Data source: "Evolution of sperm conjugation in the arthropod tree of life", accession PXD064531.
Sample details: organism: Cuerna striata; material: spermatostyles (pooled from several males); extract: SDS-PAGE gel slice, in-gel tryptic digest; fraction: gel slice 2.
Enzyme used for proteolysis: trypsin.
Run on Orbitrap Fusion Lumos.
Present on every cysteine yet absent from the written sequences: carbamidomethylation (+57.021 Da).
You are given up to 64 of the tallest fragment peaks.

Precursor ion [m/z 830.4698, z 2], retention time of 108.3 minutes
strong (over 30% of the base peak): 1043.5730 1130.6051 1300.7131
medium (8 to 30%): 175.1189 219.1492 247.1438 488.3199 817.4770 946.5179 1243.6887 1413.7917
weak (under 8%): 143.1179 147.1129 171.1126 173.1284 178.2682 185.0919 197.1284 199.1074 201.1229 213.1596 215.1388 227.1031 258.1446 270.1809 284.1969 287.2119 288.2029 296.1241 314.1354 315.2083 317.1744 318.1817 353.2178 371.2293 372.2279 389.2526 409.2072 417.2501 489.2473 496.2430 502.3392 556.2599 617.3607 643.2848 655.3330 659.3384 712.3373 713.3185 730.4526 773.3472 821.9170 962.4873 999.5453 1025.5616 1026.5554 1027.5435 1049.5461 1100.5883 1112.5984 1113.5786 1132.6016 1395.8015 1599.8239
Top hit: FVLGLSPESLEVTLR
Match confidence: firm, 99%
PTMs: none | Theoretical neutral mass: 1658.9243 Da | Error: +0.4 ppm | Explained intensity: 87% | Source protein: FAD-binding PCMH-type domain-containing protein (g.35130, A0A1B6GZG4) | Location: 549-563
Fragment annotation:
175.12  y1
288.20  y2
389.25  y3
488.32  y4
730.45  y6
817.48  y7
946.52  y8
1130.61  y10
1243.69  y11
1300.71  y12
1413.79  y13
247.14  b2
417.25  b4
617.36  b6
1043.57  b10
372.23  y3-NH3
1026.56  y9-NH3
1112.60  y10-H2O
1113.58  y10-NH3
1025.56  b10-H2O
219.15  a2
143.12  int(LG-CO)
171.11  int(LG)
173.13  int(LS-CO)
185.09  int(SP)
197.13  int(TL-H2O)
199.11  int(PE-CO)
201.12  int(LS)
213.16  int(VL)
215.14  int(TL)
227.10  int(PE)
258.14  int(GLS)
270.18  int(VLG)
284.20  int(LGL)
296.12  int(SPE-H2O)
314.14  int(SPE)
371.23  int(LGLS)
556.26  int(PESLE)
655.33  int(PESLEV)